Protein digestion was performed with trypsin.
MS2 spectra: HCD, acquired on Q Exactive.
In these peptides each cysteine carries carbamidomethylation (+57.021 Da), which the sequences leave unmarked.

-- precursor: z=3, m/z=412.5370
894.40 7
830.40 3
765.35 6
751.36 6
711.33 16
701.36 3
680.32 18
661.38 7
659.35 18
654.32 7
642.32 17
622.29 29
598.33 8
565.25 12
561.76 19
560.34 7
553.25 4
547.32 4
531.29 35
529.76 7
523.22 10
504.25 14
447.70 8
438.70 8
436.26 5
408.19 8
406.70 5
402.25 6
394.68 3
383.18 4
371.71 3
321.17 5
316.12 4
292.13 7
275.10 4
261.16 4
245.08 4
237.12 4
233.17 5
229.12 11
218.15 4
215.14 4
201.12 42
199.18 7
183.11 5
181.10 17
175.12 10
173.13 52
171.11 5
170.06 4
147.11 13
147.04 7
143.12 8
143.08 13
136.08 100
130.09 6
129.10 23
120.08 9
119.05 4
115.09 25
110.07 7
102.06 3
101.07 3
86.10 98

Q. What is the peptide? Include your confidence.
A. {"LDIENDKM[Oxidation]GGK": "98%"}

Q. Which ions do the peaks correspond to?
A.
- 86.10: L/I immonium
- 102.06: E immonium
- 129.10: y1-H2O
- 130.09: y1-NH3
- 147.11: y1
- 201.12: a2
- 229.12: b2
- 261.16: y3
- 383.18: y7++
- 408.19: y4
- 438.70: y8-H2O++
- 447.70: y8++
- 504.25: y9++
- 529.76: y10-CH4SO++
- 553.25: y10-NH3++
- 561.76: y10++
- 701.36: y7-CH4SO
- 765.35: y7
- 830.40: y8-CH4SO
- 894.40: y8